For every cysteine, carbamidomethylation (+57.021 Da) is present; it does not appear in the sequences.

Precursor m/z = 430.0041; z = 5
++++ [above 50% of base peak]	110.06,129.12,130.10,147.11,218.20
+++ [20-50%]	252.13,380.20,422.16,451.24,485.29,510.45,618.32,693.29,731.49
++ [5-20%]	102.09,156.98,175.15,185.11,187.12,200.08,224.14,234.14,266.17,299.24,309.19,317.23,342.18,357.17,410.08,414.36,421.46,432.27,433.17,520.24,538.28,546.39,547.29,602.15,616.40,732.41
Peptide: GGHGAASPSDKGAHPSGGADDVAK
Probability: 0.99
Chemical formula: C87H136N30O34
Monoisotopic mass: 2144.9835 Da
Precursor mass error: +0.3 ppm
Share of listed intensity explained: 58%
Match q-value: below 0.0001
Protein: Cytoskeleton-associated protein 4 (Ckap4, Q8BMK4)
Measured neutral mass: 2144.984 Da
Identified fragments: [(147.11, "y1"), (218.20, "y2"), (317.23, "y3"), (432.27, "y4"), (618.32, "y6"), (732.41, "y8"), (252.13, "b3"), (309.19, "b4"), (380.20, "b5"), (451.24, "b6"), (538.28, "b7"), (129.12, "y1-H2O"), (299.24, "y3-H2O"), (234.14, "b3-H2O"), (520.24, "b7-H2O"), (224.14, "a3"), (110.06, "imm(H)")]

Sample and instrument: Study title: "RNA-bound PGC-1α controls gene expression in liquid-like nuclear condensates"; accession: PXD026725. Organism(s): Mus musculus. The study asks how the C-terminal domain of the transcriptional coactivator PGC-1α binds RNA and assembles protein complexes in muscle cells. Recombinant His-tagged PGC-1α CTD was used to pull down interacting proteins from C2C12 myotube nuclear extracts, with or without RNase treatment, against no-bait controls; TMT proteomics was also performed. Proteins were proteolysed with trypsin. MS2 resolution: low (0.5 m/z tolerance).